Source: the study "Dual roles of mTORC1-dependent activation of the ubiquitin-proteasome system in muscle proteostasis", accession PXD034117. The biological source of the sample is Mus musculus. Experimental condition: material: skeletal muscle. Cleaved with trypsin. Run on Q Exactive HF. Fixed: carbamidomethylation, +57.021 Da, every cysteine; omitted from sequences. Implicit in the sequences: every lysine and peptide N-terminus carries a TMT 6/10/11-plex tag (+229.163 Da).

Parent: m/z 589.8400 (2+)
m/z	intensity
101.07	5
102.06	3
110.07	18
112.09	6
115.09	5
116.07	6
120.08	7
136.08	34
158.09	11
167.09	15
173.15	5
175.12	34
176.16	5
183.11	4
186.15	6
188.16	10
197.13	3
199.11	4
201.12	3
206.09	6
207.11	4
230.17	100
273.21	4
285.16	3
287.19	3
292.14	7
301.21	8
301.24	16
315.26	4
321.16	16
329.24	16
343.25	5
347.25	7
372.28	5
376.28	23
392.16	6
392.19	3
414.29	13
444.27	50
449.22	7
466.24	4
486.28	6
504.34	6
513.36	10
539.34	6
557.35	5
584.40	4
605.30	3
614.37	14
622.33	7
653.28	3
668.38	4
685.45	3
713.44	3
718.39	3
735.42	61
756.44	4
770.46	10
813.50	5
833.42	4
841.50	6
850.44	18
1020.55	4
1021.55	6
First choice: VN[+0.9840]LGVGAYR (0.99)
Calculated mass: 1177.6658 Da
Matched intensity: 65%
Bond coverage: 8 of 8
Source protein: Aspartate aminotransferase, cytoplasmic (Got1, P05201)
Assigned peaks:
cleaved tag 230.17
y7 735.42
b2 444.27
y1 175.12
imm Y 136.08
y8 850.44
y2-NH3 321.16
a1 301.24
b1 329.24
b4 614.37
y1-NH3 158.09
b6 770.46
y6 622.33
y4-NH3 449.22
b7 841.50
b3-H2O 539.34
imm R-NH3 112.09
b3 557.35
a7 813.50
y4 466.24
y8-NH3 833.42
y6-NH3 605.30
y7-NH3 718.39
y3-NH3 392.19
a5 685.45
b5 713.44
int GVGA 285.16